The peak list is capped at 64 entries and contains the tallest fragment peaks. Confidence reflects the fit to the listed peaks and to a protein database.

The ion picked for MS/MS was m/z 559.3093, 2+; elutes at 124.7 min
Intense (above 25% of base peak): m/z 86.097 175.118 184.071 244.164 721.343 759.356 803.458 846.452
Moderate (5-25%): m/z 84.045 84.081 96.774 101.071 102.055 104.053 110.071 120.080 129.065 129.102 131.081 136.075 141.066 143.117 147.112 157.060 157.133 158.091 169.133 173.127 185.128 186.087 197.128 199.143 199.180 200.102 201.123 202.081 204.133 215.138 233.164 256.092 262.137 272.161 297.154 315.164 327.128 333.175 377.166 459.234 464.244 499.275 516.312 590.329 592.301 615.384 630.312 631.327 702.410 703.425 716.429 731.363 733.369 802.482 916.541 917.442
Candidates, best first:
  [+57.0215]-GSISTVELVR: 0.35
Peak identities: 84.045 (E-18 immonium) | 86.097 (L/I immonium) | 102.055 (E immonium) | 158.091 (y1-17) | 175.118 (y1) | 184.071 (b2-18) | 202.081 (b2) | 297.154 (b3-18) | 315.164 (b3) | 516.312 (y4) | 615.384 (y5) | 716.429 (y6) | 803.458 (y7) | 916.541 (y8)

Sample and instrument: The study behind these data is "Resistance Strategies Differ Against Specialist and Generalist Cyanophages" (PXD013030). The digesting enzyme was trypsin. MS2 spectra: HCD, acquired on Q Exactive.